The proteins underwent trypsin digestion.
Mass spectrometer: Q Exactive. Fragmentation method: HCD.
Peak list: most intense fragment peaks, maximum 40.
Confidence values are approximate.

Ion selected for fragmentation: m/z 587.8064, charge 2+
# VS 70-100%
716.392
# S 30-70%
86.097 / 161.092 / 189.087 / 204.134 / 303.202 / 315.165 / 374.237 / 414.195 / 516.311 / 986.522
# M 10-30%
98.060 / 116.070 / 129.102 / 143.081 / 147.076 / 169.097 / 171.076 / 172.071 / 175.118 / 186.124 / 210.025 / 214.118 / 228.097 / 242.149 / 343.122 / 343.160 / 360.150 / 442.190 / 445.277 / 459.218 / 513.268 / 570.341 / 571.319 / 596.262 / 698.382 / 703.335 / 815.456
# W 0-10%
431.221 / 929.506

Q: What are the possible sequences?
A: STGNAEAAVAVGK (99%)

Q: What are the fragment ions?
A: 204.13 -> y2 | 303.20 -> y3 | 374.24 -> y4 | 815.46 -> y9 | 929.51 -> y10 | 986.52 -> y11 | 189.09 -> b2 | 360.15 -> b4 | 129.10 -> y1-H2O | 186.12 -> y2-H2O | 171.08 -> b2-H2O | 228.10 -> b3-H2O | 343.12 -> b4-NH3 | 161.09 -> a2 | 242.15 -> int AAV | 343.16 -> int AEAA

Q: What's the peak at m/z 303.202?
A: At m/z 303.202 the ion is y3, which denotes the last 3 residues (VGK), charge 1+.